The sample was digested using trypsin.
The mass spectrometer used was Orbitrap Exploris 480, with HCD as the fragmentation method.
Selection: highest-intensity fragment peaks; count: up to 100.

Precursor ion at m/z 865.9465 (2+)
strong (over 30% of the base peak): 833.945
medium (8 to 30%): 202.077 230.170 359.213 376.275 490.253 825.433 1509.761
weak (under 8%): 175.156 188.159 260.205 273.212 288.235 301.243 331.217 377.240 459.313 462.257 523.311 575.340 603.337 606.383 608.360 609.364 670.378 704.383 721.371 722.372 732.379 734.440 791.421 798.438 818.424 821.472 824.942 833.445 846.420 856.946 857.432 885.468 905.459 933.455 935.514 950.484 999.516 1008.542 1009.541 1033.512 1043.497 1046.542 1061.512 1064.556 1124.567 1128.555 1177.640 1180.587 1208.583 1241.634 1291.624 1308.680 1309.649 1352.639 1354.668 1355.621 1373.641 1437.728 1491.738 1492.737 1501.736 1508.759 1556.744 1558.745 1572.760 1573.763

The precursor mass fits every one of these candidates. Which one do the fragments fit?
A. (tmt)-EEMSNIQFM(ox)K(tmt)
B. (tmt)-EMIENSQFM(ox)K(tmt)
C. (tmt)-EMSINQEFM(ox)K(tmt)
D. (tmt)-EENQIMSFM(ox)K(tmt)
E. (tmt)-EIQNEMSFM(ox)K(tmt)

Choice B, (tmt)-EMIENSQFM(ox)K(tmt). Matched b and y ions: 9 for A, 17 for B, 9 for C, 7 for D and 7 for E.

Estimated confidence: very high
What each peak is: p-CH4SO^2 833.945, cleaved tag 230.170, b2 490.253, y1 376.275, b1 359.213, a8 1180.587, b4 732.379, b3 603.337, y7-CH4SO 1064.556, b7 1061.512, y2-CH4SO 459.313, b5 846.420, y3-CH4SO 606.383, y6-CH4SO 935.514, y9-CH4SO 1308.680, p-NH3^2 857.432, b8 1208.583, y5-CH4SO 821.472, b6 933.455, a1 331.217, y8-CH4SO 1177.640, a3 575.340, p-H2O^2 856.946, y4-CH4SO 734.440, a7 1033.512, a2 462.257, y7 1128.555, a4 704.383, b9-CH4SO 1291.624, y4 798.438, y6 999.516, y3 670.378, y2 523.311, b7-H2O 1043.497, y5 885.468, y8 1241.634, b9 1355.621, y9-H2O 1354.668, a6 905.459, a5 818.424